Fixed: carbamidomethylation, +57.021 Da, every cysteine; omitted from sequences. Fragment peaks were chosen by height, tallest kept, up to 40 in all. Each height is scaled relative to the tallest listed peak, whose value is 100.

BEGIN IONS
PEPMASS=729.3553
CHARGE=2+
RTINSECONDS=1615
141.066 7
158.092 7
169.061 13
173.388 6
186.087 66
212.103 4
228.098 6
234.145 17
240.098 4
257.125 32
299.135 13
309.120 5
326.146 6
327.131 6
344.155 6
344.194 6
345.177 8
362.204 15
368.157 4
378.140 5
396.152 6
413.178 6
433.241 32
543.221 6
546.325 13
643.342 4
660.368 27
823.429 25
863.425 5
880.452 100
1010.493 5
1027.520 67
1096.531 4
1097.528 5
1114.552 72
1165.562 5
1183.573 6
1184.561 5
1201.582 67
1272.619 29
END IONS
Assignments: a_2 (158.09), b_2-NH3 (169.06), b_2 (186.09), y_2 (234.15), b_3-NH3 (240.10), b_3 (257.13), b_4-H2O (326.15), b_4-NH3 (327.13), b_4 (344.16), y_3-H2O (344.19), y_3-NH3 (345.18), y_3 (362.20), b_5-H2O (413.18), y_4 (433.24), y_5 (546.33), y_6-NH3 (643.34), y_6 (660.37), y_7 (823.43), y_8-NH3 (863.43), y_8 (880.45), y_9-NH3 (1010.49), y_9 (1027.52), y_10-NH3 (1097.53), y_10 (1114.55), y_11-H2O (1183.57), y_11-NH3 (1184.56), y_11 (1201.58), y_12 (1272.62)
Suggested sequence: ANASSFGYNLAQSK - confident
PTMs: none
Chemical formula: C63H96N18O22
Precursor mass error: +1.0 ppm
Backbone bonds with an ion: 11 of 13
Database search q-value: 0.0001
From protein: peptidoglycan glycosyltransferase (mrdB, A0A0D8FYX0)
Location: 232-245
Protein's organism: Ferrimicrobium acidiphilum

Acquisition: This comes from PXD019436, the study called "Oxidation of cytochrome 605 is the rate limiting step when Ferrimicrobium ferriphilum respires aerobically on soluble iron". The sample was obtained from Ferrimicrobium acidiphilum DSM 19497. The sample: run type: fraction series; strain: DSM 19497; material: cells; fraction: basic reverse phase fraction 09. Peptides were produced with trypsin as the protease. Run on Orbitrap Fusion, fragmented with HCD.